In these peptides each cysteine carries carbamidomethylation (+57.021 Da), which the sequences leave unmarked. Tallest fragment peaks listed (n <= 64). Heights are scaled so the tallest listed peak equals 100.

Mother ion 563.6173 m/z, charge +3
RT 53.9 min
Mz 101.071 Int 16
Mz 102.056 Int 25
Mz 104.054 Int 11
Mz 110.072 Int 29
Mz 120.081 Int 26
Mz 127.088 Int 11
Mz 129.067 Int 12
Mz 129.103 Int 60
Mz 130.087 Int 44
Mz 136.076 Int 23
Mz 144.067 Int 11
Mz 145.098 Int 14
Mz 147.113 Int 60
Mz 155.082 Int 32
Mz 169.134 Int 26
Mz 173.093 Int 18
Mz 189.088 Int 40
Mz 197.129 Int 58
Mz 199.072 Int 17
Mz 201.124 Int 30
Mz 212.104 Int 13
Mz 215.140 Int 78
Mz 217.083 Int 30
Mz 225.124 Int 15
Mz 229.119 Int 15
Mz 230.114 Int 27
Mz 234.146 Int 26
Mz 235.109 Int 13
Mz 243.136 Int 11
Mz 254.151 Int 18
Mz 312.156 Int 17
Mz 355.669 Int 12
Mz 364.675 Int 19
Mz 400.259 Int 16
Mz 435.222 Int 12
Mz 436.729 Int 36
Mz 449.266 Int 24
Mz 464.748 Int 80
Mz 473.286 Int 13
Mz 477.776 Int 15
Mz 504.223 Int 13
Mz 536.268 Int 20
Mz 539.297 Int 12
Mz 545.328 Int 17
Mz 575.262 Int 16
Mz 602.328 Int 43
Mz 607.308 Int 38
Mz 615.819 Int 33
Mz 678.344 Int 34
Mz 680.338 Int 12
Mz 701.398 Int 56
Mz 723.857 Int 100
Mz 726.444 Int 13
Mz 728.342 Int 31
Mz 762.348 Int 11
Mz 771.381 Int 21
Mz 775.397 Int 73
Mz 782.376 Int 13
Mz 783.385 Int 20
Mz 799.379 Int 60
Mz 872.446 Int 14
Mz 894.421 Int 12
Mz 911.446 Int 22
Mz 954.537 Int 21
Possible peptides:
1) ELSEMRAPPAATNSSK (0.99)
Modified residues: none
Matched intensity: 56%
Backbone bonds with an ion: 11 of 15
Neutral mass: 1687.830 Da
Residues whose order the peaks leave open: E1-L2, M5-A7, N13-S14
Ion assignments: {"102.06": "a1+", "104.05": "imm. M", "129.10": "y1-H2O+", "130.09": "y1-NH3+", "145.10": "internal AT-CO", "147.11": "y1+", "155.08": "internal AT-H2O", "173.09": "internal AT", "189.09": "internal SE-CO", "199.07": "internal SE-H2O", "201.12": "internal LS", "215.14": "a2+", "217.08": "internal SE", "225.12": "b2-H2O+", "234.15": "y2+", "243.14": "b2+", "312.16": "b3-H2O+", "364.68": "b6-H2O++", "435.22": "y4+", "436.73": "y9++", "504.22": "internal SEMR", "536.27": "y5+", "607.31": "y6+", "615.82": "y12++", "678.34": "y7+", "680.34": "y13++", "723.86": "y14++", "775.40": "y8+", "799.38": "b7-H2O+", "872.45": "y9+"}

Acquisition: Sample from Homo sapiens. Experimental condition: method: Q Exactive, LC-MS/MS. Proteins were proteolysed with trypsin. Ion dissociation was performed by HCD.